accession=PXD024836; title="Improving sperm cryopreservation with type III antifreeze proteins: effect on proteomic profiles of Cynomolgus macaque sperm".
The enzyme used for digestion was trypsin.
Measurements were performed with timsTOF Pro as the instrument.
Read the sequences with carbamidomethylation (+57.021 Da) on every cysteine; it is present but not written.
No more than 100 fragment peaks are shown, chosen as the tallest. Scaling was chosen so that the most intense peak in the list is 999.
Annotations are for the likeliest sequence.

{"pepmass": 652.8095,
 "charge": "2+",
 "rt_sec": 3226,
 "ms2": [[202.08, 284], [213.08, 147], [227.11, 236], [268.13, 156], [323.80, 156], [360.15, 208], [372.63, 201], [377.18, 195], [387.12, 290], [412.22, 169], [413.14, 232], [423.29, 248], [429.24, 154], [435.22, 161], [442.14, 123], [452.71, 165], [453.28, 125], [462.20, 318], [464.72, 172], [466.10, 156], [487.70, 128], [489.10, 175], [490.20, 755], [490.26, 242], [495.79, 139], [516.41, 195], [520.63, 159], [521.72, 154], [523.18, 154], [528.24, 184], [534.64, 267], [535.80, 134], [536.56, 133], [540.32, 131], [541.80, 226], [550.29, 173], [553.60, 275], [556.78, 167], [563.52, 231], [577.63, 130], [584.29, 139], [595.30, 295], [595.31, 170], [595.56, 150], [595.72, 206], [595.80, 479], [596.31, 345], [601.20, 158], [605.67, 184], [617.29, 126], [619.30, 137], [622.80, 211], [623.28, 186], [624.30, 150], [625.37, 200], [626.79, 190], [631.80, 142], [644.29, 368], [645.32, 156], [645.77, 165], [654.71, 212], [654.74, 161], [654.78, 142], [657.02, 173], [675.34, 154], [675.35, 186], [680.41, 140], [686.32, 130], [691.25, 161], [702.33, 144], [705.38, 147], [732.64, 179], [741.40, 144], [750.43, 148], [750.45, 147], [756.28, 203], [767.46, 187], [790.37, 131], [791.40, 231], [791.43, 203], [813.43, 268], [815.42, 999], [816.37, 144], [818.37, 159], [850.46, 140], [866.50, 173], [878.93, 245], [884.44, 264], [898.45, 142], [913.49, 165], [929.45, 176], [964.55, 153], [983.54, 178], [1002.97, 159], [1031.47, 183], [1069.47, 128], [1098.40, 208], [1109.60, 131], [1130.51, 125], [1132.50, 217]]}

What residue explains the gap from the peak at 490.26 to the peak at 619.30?
The gap comes to 129.04. The residue that fits is glutamate (E), residue mass 129.04.

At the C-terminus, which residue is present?
Arginine (R).

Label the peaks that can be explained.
[(377.18, "y3"), (490.26, "y4"), (619.30, "y5"), (815.42, "y7"), (595.30, "y10^2+"), (490.20, "b4"), (686.32, "b6"), (464.72, "b8^2+"), (1130.51, "b10"), (360.15, "y3-NH3"), (644.29, "precursor-NH3^2+")]

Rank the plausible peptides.
DMSRPVELSDR
Match probability: 99%

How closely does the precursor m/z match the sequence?
Theory gives m/z 652.8168; the error is then -11.2 ppm.

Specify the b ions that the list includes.
b4, b6, b8 and b10.

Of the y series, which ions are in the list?
y3, y4, y5, y7 and y10.